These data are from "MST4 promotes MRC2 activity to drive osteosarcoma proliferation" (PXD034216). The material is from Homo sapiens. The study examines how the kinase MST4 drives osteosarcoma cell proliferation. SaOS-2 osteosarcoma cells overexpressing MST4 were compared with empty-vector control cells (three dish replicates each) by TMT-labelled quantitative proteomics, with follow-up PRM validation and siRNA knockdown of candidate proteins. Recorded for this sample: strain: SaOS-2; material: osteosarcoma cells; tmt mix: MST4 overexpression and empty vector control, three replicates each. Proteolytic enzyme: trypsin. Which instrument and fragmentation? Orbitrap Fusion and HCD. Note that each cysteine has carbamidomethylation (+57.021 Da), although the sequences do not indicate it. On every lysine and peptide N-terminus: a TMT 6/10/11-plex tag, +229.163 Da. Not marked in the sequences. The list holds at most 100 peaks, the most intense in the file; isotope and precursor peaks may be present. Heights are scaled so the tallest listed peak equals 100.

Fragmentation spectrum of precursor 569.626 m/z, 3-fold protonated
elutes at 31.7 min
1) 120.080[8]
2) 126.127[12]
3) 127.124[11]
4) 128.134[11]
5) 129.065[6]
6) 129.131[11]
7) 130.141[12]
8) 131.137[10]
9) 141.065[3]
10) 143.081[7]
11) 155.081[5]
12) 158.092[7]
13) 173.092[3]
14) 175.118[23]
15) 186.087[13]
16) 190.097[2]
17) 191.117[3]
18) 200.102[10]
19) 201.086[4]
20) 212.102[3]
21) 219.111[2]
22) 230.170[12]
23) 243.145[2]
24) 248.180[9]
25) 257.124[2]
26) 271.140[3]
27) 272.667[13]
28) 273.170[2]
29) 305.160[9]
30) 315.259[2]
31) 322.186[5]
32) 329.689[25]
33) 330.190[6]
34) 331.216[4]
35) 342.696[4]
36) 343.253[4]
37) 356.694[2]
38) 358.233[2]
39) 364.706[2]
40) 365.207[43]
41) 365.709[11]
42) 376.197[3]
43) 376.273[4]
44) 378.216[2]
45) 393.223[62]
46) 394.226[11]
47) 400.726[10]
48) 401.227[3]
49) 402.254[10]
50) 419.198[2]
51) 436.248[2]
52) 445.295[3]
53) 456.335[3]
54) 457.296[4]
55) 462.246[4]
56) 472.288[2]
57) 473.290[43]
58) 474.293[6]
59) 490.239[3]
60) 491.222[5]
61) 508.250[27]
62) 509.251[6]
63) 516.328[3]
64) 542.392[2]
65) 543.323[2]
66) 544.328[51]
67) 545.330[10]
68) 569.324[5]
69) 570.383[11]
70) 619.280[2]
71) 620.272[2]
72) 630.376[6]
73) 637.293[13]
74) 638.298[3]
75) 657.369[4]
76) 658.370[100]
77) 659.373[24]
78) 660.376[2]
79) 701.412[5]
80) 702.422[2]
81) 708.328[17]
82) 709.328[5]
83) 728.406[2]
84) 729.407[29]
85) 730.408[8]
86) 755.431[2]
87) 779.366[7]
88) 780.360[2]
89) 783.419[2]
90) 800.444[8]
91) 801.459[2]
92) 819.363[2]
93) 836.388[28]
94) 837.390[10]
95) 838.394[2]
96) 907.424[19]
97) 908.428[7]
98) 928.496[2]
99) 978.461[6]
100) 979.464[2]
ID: TAAANAAAGAAEN[Deamidated]AFR
Match probability: 99%
Modified residues: deamidation on N13 | Formula: C69[13C]4H116N21[15N]O25 | Calculated mass: 1705.8587 Da | Share of listed intensity explained: 78% | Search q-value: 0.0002 | Observed mass: 1705.856 Da
Fragment matches: 120.080 immonium F | 126.127 reporter | 127.124 reporter | 128.134 reporter | 129.065 internal AG | 129.131 reporter | 130.141 reporter | 131.137 reporter | 143.081 internal AA | 158.092 y1-NH3 | 173.092 internal AE-CO | 175.118 y1 | 186.087 internal AN | 191.117 internal AF-CO | 200.102 internal AAG | 201.086 internal AE | 219.111 internal AF | 230.170 intact tag | 257.124 internal AAN | 271.140 internal AAAG | 305.160 y2-NH3 | 322.186 y2 | 331.216 b1 | 376.197 y3-NH3 | 393.223 y3 | 394.226 y3 isotope | 402.254 b2 | 445.295 a3 | 473.290 b3 | 474.293 b3 isotope | 490.239 y4-H2O | 491.222 y4-NH3 | 508.250 y4 | 509.251 y4 isotope | 544.328 b4 | 545.330 b4 isotope | 619.280 y5-H2O | 630.376 a5 | 637.293 y5 | 638.298 y5 isotope | 658.370 b5 | 659.373 b5 isotope | 660.376 b5 2nd isotope | 701.412 a6 | 702.422 a6 isotope | 708.328 y6 | 709.328 y6 isotope | 729.407 b6 | 730.408 b6 isotope | 779.366 y7 | 783.419 b7-NH3 | 800.444 b7 | 819.363 y8-NH3 | 836.388 y8 | 837.390 y8 isotope | 838.394 y8 2nd isotope | 907.424 y9 | 908.428 y9 isotope | 928.496 b9 | 978.461 y10 | 979.464 y10 isotope